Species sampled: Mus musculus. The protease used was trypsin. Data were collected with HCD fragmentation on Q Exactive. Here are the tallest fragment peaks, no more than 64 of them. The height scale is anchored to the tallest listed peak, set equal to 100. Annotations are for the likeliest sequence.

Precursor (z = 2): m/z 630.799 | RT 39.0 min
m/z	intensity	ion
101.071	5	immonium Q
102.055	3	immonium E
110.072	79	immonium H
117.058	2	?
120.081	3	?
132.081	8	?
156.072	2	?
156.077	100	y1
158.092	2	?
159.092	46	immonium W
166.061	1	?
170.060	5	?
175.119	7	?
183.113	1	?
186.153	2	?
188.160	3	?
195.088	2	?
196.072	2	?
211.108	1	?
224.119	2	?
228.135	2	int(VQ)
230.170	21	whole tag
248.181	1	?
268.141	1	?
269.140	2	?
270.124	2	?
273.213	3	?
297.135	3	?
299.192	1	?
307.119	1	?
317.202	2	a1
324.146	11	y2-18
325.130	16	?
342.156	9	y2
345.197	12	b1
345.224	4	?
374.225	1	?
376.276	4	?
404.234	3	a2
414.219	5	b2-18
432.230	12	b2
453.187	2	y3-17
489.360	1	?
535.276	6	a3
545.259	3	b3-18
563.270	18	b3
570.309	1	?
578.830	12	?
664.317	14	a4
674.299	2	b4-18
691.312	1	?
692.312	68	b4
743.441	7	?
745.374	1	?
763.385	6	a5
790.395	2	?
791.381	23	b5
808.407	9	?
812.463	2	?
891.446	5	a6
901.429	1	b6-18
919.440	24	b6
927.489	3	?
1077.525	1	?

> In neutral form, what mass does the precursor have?
From (m/z − 1.00728) × 2 we get 1259.583 Da.

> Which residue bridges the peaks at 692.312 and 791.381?
Subtraction gives 99.069, which matches the residue mass of valine (V) (99.068).

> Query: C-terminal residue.
It is histidine (H).

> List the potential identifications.
(tmt)-DSMEVQWH
Conf.: 0.99